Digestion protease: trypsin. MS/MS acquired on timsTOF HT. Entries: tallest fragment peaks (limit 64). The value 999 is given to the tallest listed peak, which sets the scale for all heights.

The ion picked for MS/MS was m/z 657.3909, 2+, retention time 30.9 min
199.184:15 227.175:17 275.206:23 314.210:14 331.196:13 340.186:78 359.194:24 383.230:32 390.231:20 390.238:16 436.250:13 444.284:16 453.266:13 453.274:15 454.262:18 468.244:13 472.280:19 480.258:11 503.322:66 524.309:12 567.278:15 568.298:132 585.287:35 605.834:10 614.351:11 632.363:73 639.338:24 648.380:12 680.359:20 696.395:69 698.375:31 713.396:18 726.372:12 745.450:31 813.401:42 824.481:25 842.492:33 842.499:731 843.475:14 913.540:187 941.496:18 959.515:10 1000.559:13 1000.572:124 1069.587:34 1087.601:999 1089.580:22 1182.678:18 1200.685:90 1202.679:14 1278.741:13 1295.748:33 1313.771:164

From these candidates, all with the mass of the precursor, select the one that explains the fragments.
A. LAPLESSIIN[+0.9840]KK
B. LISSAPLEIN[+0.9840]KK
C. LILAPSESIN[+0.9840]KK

B, i.e. LISSAPLEIN[+0.9840]KK.

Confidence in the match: high
Assignments: 1087.601 = y10; 842.499 = y7; 913.540 = y8; 1313.771 = parent; 568.298 = int(PLEIN[+0.9840]); 1000.572 = y9; 1200.685 = y11; 340.186 = int(PLE); 632.363 = y5; 696.395 = int(PLEIN[+0.9840]K); 503.322 = y4; 1069.587 = y10-H2O; 383.230 = b4-H2O; 745.450 = y6; 824.481 = y7-H2O; 359.194 = int(ISSA); 275.206 = y2; 472.280 = b5; 1182.678 = y11-H2O; 454.262 = b5-H2O; 227.175 = b2; 444.284 = a5; 390.238 = y3; 199.184 = a2; 453.274 = int(PLEI); 314.210 = b3; 648.380 = parent-H2O++; 614.351 = y5-H2O